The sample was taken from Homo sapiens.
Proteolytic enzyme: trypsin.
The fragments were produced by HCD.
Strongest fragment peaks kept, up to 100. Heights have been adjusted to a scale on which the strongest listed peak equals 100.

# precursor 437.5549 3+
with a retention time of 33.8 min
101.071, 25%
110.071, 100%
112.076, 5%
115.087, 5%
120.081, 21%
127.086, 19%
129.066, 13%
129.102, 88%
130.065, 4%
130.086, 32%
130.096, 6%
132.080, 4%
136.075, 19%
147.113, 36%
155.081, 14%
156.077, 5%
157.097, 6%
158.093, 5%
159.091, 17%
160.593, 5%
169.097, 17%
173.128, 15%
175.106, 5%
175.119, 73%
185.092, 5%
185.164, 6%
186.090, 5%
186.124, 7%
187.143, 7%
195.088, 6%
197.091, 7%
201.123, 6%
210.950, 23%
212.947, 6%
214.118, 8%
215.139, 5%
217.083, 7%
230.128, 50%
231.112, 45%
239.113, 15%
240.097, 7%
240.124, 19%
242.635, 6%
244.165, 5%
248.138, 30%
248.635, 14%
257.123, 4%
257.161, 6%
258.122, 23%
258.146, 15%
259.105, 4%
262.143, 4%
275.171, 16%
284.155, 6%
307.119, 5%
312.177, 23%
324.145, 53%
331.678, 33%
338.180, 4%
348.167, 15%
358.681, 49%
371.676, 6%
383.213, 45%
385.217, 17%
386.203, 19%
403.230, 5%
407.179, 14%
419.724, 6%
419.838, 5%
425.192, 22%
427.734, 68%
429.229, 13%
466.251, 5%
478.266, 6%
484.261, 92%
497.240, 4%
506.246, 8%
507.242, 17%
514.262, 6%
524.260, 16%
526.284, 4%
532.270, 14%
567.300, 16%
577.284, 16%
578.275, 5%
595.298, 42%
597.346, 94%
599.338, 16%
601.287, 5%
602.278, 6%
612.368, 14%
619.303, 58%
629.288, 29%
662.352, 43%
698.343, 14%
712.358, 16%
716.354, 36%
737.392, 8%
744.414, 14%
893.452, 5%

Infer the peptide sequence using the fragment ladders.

At charge 3+, a precursor m/z of 437.5549 gives a neutral mass of 1309.643 Da.

y ions in order from the C-terminus, measured from water plus a proton (19.018):
y1 147.113: +128.095 = K
y2 275.171: +128.058 = Q
y3 403.230: +128.059 = Q
y4 532.270: +129.040 = E
y5 619.303: +87.033 = S
y6 716.354: +97.051 = P
Subtracting the last y ion from MH+: 594.30 = an unassigned stretch

For the b series, read from the N-terminus and start from a proton (1.007):
b2 324.145: +323.138 = a gap, perhaps H + W
b3 425.192: +101.047 = T
b4 524.260: +99.068 = V
b5 595.298: +71.038 = A

Sequence with mass gaps: <323.138>TVAPSEQQK.

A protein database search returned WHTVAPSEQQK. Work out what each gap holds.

The gap of 323.138 is WH, calculated 323.138.
Calculated mass 1309.641 Da; observed 1309.643 Da.

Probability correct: 0.99
Assignments:
101.071 imm. Q
110.071 imm. H
129.102 y1-H2O
130.086 y1-NH3
147.113 y1
159.091 imm. W
257.161 y2-H2O
258.146 y2-NH3
275.171 y2
324.145 b2
338.180 internal-HTV
358.681 y6^2
385.217 y3-H2O
386.203 y3-NH3
403.230 y3
407.179 b3-H2O
425.192 b3
506.246 b4-H2O
514.262 y4-H2O
524.260 b4
532.270 y4
567.300 a5
577.284 b5-H2O
595.298 b5
601.287 y5-H2O
602.278 y5-NH3
619.303 y5
698.343 y6-H2O
716.354 y6